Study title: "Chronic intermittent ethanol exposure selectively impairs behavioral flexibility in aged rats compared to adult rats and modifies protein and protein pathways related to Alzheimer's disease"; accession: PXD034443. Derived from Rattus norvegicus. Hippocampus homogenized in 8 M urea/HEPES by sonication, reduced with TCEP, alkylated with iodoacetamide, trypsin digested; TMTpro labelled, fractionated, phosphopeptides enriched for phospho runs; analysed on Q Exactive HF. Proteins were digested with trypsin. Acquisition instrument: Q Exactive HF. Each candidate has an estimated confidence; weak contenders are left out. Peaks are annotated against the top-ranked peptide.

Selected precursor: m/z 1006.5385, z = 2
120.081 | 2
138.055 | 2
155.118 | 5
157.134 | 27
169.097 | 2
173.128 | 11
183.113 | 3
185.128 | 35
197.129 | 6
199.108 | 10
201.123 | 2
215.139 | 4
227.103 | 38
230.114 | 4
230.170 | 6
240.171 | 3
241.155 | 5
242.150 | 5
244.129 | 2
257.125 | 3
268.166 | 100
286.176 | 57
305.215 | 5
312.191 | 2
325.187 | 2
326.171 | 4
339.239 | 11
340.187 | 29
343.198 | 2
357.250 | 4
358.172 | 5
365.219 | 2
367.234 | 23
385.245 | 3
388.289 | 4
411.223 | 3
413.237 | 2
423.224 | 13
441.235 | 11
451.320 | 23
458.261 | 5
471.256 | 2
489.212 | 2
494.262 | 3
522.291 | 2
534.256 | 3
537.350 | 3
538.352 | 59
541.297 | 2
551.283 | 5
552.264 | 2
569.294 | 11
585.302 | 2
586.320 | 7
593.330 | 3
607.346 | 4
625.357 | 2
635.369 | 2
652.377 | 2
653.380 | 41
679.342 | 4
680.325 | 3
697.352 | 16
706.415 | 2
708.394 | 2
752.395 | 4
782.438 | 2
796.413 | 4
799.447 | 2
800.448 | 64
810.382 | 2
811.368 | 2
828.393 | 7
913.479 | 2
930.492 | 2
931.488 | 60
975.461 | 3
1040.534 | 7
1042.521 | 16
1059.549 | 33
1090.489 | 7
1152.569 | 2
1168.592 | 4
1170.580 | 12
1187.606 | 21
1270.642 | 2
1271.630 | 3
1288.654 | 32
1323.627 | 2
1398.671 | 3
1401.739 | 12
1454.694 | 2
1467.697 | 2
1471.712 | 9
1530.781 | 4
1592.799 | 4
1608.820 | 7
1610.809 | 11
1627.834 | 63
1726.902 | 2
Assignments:
m/z 451.320: y1
m/z 538.352: y2
m/z 653.380: y3
m/z 800.448: y4
m/z 931.488: y5
m/z 1059.549: y6
m/z 1187.606: y7
m/z 1288.654: y8
m/z 1401.739: y9
m/z 1530.781: y10
m/z 1627.834: y11
m/z 1726.902: y12
m/z 185.128: b2
m/z 286.176: b3
m/z 385.245: b4
m/z 635.369: y3-18
m/z 782.438: y4-18
m/z 913.479: y5-18
m/z 1042.521: y6-17
m/z 1170.580: y7-17
m/z 585.302: y7-18^2
m/z 1270.642: y8-18
m/z 1271.630: y8-17
m/z 1610.809: y11-17
m/z 268.166: b3-18
m/z 367.234: b4-18
m/z 593.330: b6-18
m/z 706.415: b7-18
m/z 157.134: a2
m/z 357.250: a4
m/z 173.128: internal TV-28
m/z 183.113: internal TV-18
m/z 197.129: internal VP
m/z 199.108: internal PE-28
m/z 201.123: internal TV
m/z 215.139: internal LT
m/z 227.103: internal PE
m/z 230.114: internal TQ
m/z 257.125: internal QQ
m/z 325.187: internal LTQ-18
m/z 326.171: internal VPE
m/z 340.187: internal PEL
m/z 343.198: internal LTQ
m/z 358.172: internal TQQ
m/z 441.235: internal PELT
m/z 471.256: internal LTQQ
m/z 489.212: internal TQQM
m/z 569.294: internal PELTQ
m/z 697.352: internal PELTQQ
m/z 120.081: Imm-F
m/z 305.215: tag ion
Best hit: ALTVPELTQQMFDSK(tmtpro) [99%]
Mods: a TMTpro tag on K15; Formula: C83[13C]7H147N19[15N]2O28S; Precursor mass error: +0.2 ppm; Share of listed intensity explained: 83%; Bond coverage: 13 of 14; Precursor neutral mass: 2011.062 Da